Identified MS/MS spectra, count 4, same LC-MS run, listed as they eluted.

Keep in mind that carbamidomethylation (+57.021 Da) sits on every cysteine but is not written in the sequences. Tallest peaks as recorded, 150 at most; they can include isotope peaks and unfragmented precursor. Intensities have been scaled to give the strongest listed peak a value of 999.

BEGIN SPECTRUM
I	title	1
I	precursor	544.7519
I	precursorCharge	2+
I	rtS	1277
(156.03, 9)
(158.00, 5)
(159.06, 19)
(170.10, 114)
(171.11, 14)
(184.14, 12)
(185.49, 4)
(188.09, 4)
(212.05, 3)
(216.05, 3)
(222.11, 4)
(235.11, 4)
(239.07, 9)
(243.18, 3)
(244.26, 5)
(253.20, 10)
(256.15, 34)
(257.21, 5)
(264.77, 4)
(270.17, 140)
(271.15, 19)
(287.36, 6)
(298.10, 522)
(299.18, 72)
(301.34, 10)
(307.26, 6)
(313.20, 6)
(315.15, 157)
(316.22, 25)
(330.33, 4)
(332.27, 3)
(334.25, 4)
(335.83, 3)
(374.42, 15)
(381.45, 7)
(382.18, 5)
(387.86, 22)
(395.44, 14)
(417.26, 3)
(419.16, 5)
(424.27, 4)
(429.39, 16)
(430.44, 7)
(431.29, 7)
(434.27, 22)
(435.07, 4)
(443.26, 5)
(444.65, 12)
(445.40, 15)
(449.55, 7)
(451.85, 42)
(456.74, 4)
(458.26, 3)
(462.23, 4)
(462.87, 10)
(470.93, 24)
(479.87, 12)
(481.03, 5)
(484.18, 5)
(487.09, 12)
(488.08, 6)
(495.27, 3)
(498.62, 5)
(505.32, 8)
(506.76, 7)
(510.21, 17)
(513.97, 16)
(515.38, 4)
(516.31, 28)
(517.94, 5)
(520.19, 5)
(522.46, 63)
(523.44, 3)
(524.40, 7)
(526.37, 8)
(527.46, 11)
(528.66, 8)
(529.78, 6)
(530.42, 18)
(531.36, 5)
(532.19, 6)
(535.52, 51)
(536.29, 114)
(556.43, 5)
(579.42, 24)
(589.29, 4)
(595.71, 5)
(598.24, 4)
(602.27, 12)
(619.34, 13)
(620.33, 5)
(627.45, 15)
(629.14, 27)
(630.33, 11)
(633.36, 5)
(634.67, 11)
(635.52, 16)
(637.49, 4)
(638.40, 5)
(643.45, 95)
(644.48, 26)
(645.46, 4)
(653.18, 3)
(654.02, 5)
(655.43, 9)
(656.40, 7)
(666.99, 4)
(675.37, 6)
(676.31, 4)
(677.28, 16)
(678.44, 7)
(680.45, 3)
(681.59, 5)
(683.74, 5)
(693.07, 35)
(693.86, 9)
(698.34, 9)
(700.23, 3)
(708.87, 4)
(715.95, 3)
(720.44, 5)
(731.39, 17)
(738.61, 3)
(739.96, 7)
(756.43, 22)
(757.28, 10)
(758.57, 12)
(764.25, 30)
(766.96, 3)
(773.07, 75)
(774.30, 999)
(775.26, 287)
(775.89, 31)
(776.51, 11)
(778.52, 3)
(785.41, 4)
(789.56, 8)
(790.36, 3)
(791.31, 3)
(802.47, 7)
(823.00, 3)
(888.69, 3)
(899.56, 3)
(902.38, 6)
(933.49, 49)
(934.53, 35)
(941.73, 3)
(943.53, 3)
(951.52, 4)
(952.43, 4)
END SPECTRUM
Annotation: 434.27 y3 | 774.30 y6 | 387.86 y6^2+ | 451.85 y7^2+ | 315.15 b2 | 933.49 b7 | 270.17 y2-NH3 | 756.43 y6-H2O | 298.10 b2-NH3 | 757.28 y6-H2O isotope | 775.26 y6 isotope | 934.53 b7 isotope
Call: WKPNEFMH
Match confidence: 99%
Chemical formula: C51H69N13O12S
Protein match: 50S ribosomal protein L13, putative (Tb04.5E12.380, Q580D5)
Measured neutral mass: 1087.489 Da

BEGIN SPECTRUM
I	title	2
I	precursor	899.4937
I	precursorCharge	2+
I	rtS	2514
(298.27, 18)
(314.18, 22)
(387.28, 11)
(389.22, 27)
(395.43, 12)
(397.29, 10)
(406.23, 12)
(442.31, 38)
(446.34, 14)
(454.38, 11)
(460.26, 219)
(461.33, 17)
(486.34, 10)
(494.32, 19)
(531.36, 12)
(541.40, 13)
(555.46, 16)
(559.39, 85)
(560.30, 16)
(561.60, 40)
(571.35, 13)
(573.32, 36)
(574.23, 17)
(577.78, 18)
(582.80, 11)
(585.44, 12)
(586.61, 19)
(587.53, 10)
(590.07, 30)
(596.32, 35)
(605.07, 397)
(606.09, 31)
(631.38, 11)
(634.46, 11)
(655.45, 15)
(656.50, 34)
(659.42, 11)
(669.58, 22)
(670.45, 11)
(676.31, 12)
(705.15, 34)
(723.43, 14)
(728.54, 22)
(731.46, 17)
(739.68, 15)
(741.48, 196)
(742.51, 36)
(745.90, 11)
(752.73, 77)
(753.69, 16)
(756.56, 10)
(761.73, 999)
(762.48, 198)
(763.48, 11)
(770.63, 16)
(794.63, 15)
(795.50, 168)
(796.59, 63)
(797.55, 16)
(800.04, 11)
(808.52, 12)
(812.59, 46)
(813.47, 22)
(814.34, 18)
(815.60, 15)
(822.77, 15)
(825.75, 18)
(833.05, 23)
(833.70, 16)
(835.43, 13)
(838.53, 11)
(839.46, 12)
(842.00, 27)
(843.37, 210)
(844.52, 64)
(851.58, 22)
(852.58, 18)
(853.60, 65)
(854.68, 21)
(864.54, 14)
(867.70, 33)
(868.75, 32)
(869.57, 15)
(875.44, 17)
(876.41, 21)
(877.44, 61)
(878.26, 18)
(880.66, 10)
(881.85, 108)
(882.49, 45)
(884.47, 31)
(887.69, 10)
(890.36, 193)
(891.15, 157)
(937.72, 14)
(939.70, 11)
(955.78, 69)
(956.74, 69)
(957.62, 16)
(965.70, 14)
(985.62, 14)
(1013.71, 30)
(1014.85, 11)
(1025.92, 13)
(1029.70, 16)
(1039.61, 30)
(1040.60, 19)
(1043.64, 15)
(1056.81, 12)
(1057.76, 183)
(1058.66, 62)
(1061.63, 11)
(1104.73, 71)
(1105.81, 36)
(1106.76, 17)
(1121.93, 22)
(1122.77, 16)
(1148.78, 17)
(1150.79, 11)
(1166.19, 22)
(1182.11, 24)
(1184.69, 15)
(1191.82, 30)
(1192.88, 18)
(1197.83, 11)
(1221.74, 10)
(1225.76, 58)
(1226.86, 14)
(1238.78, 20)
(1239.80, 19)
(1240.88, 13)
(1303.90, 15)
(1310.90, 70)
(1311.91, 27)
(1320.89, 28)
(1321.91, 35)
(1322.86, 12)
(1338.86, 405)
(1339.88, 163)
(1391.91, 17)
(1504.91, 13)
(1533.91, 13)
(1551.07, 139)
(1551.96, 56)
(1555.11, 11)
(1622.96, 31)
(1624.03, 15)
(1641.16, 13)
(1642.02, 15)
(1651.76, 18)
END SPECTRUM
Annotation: 460.26 y4 | 573.32 y5 | 741.48 y7 | 955.78 y9 | 728.54 b7 | 843.37 b8 | 956.74 b9 | 1057.76 b10 | 1225.76 b12 | 1338.86 b13 | 1551.07 b15 | 442.31 y4-H2O | 1039.61 b10-H2O | 1320.89 b13-H2O | 1321.91 b13-NH3 | 1310.90 a13 | 890.36 precursor-H2O^2+ | 461.33 y4 isotope | 574.23 y5 isotope | 742.51 y7 isotope | 844.52 b8 isotope | 957.62 b9 isotope | 1040.60 b10-H2O isotope | 1058.66 b10 isotope | 1226.86 b12 isotope | 1322.86 b13-NH3 isotope | 1339.88 b13 isotope | 1551.96 b15 isotope
Call: RSGSILNDITPALPDTK
Match confidence: 90%
Chemical formula: C77H132N22O27
Protein match: GTP-binding protein, putative (Tb07.29D18.100, Q57TZ4)
Measured neutral mass: 1796.973 Da

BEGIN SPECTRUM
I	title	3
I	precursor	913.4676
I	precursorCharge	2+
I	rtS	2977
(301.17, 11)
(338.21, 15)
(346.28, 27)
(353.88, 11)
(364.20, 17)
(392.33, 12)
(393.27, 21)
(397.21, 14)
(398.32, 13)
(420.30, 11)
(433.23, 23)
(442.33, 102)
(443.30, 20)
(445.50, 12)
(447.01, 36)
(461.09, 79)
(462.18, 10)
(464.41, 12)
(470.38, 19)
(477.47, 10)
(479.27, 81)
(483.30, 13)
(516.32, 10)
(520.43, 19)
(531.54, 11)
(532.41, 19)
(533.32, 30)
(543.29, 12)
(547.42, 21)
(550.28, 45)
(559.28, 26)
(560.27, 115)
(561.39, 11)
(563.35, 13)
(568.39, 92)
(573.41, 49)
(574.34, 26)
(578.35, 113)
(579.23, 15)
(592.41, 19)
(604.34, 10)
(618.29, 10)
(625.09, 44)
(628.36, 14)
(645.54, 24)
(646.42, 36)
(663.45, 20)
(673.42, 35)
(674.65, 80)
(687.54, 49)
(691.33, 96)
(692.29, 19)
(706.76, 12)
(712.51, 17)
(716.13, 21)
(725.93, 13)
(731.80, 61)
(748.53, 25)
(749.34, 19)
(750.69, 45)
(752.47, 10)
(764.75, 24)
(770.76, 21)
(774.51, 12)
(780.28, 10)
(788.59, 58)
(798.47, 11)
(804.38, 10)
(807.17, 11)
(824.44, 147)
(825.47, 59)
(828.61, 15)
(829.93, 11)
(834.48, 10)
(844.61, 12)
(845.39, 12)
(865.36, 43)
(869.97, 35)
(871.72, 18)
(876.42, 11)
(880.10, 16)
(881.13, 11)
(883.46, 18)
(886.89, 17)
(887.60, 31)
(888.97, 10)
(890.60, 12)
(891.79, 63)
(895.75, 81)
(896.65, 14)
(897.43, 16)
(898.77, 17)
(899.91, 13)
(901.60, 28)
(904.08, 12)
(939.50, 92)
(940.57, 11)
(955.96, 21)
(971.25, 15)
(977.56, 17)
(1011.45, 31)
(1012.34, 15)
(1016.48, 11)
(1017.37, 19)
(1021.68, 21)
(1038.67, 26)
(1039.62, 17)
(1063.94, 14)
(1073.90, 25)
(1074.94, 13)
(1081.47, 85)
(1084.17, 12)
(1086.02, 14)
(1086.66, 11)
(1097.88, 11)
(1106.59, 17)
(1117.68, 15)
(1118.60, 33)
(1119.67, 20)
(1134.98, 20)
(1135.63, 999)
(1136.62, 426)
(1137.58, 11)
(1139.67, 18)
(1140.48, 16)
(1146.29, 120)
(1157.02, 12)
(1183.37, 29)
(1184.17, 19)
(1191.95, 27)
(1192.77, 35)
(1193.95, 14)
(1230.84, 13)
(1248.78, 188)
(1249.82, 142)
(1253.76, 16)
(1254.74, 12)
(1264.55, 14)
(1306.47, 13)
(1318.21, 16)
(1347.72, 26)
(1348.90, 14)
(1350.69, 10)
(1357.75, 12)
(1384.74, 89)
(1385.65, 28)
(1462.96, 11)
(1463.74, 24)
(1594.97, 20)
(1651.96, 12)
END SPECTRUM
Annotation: 442.33 y4 | 573.41 y5 | 687.54 y6 | 824.44 y7 | 939.50 y8 | 1038.67 y9 | 1135.63 y10 | 568.39 y10^2+ | 1248.78 y11 | 625.09 y11^2+ | 1347.72 y12 | 674.65 y12^2+ | 869.97 y15^2+ | 479.27 b4 | 578.35 b5 | 691.33 b6 | 887.60 b8 | 1384.74 b12 | 1118.60 y10-NH3 | 346.28 b3-H2O | 560.27 b5-H2O | 673.42 b6-H2O | 1463.74 b13-H2O | 550.28 a5 | 663.45 a6 | 443.30 y4 isotope | 561.39 b5-H2O isotope | 579.23 b5 isotope | 692.29 b6 isotope | 825.47 y7 isotope | 940.57 y8 isotope | 1039.62 y9 isotope | 1119.67 y10-NH3 isotope | 1136.62 y10 isotope | 1249.82 y11 isotope | 1348.90 y12 isotope | 1385.65 b12 isotope
Call: SYLDVLPVDHNMPIGR
Match confidence: 99%
Chemical formula: C81H128N22O24S
Protein match: SET domain-containing protein (Tb09.211.2600, Q38DP6)
Measured neutral mass: 1824.921 Da

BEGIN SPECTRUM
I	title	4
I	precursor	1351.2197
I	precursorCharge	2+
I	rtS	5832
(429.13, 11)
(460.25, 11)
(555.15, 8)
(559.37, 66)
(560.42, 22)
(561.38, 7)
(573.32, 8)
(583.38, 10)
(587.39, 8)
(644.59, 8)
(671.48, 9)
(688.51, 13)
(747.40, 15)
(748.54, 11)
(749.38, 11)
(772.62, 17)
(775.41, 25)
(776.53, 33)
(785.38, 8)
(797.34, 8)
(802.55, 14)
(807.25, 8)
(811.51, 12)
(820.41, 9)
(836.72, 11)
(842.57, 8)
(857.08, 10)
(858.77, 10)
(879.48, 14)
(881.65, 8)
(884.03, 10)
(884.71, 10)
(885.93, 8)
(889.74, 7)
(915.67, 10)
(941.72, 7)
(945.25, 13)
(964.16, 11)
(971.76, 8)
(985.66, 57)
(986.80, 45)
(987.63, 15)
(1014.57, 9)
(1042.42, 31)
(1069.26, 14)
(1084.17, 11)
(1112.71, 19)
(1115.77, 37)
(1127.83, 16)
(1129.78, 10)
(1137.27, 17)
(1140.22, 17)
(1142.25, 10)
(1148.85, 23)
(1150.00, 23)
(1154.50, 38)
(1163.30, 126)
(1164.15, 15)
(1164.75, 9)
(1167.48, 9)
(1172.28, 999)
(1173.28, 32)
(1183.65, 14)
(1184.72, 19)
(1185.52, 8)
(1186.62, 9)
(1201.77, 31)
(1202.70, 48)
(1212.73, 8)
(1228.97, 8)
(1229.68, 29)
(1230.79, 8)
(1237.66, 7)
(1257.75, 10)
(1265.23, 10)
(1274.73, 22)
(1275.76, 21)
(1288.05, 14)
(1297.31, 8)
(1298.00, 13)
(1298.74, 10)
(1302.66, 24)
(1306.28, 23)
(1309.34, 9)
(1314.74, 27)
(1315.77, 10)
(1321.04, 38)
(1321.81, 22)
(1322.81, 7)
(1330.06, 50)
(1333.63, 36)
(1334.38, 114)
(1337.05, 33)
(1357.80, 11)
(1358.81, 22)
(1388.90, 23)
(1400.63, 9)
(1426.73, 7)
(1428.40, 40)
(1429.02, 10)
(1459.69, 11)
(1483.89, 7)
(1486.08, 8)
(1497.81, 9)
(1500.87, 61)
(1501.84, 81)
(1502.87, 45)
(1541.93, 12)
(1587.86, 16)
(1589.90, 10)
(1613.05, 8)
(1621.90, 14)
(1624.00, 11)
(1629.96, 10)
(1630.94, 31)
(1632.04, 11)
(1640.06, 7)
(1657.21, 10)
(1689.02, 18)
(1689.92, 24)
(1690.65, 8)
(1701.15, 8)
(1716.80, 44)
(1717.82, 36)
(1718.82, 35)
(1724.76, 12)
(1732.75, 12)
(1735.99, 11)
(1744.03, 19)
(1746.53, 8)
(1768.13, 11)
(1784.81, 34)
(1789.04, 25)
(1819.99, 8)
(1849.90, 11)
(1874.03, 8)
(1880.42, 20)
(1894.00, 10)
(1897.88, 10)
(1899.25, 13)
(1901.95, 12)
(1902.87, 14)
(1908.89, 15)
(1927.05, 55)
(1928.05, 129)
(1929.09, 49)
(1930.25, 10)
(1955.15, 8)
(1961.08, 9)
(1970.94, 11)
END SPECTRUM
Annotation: 559.37 y5 | 985.66 y9 | 1274.73 y11 | 1500.87 y13 | 1927.05 y17 | 775.41 b7 | 1201.77 b11 | 1314.74 b12 | 1716.80 b15 | 560.42 y5 isotope | 986.80 y9 isotope | 1275.76 y11 isotope | 1315.77 b12 isotope | 1717.82 b15 isotope
Call: MLDASTRPSLELICEALLELGITR
Match confidence: 90%
Chemical formula: C116H201N31O38S2
Protein match: Tetratricopeptide repeat (Tb06.4F7.470, Q585Z1)
Measured neutral mass: 2700.425 Da

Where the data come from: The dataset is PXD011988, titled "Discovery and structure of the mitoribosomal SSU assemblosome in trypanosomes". Source organism: Trypanosoma brucei brucei TREU927. Affinity-purified small subunit assembly intermediate of the Trypanosoma brucei mitochondrial ribosome was analysed by LC-MS/MS to inventory mitoribosomal proteins and maturation factors. The inventory supported a cryo-EM structure. No comparison groups are designed. Experimental condition: strain: TREU927; material: affinity-purified mitoribosomal small subunit assembly intermediate. The proteins underwent trypsin digestion. The data come from LTQ Orbitrap Elite. Fragments were measured at unit resolution, so match them within 0.5 m/z.